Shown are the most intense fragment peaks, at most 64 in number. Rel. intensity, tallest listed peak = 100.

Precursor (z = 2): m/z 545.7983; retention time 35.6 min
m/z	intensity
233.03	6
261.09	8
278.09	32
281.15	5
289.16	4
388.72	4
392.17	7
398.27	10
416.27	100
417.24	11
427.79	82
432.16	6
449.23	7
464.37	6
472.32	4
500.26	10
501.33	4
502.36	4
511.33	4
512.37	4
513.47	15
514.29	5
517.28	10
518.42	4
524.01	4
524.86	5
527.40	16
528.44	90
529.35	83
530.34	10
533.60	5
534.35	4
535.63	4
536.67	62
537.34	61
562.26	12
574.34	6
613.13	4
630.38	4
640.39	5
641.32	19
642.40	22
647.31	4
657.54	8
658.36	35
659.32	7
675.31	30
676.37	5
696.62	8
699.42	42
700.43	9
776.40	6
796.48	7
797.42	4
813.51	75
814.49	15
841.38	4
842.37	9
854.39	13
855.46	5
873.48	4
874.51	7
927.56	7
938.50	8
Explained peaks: 261.09 -> b_2-NH3 | 278.09 -> b_2 | 392.17 -> b_3 | 398.27 -> y_4-H2O or y_8-H2O++ | 416.27 -> y_4 | 417.24 -> y_4 isotope | 432.16 -> b_4-NH3 | 449.23 -> b_4 | 511.33 -> y_5-H2O | 512.37 -> y_5-NH3 | 529.35 -> y_5 | 530.34 -> y_5 isotope | 536.67 -> precursor-H2O++ | 562.26 -> b_5 | 642.40 -> y_6 | 647.31 -> a_6 | 675.31 -> b_6 | 676.37 -> b_6 isotope | 699.42 -> y_7 | 700.43 -> y_7 isotope | 796.48 -> y_8-NH3 | 797.42 -> y_8-NH3 isotope | 813.51 -> y_8 | 814.49 -> y_8 isotope | 873.48 -> b_8 | 927.56 -> y_9
Best candidate: YNNGIIPTAK (99%)
Modified residues: none; Monoisotopic mass: 1089.5819 Da; Error: +0.2 ppm; Explained intensity: 54%; Bonds covered: 7 of 9; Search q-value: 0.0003; Protein: Methionine--tRNA ligase (metG, Q181D9); Residues: 368-377; Organism: Clostridioides difficile; Measured neutral mass: 1089.582 Da

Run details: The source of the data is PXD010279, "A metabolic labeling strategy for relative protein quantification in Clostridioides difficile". The sample originates from Clostridioides difficile 630. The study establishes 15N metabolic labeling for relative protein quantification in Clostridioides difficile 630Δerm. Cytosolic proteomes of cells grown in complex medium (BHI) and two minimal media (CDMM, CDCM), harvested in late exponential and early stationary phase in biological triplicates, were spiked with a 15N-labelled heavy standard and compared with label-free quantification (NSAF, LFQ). Enzymatic digestion was performed using trypsin. Fragmentation was carried out by CID, with LTQ Orbitrap Velos as the instrument. Fragment m/z values are accurate only to about 0.5.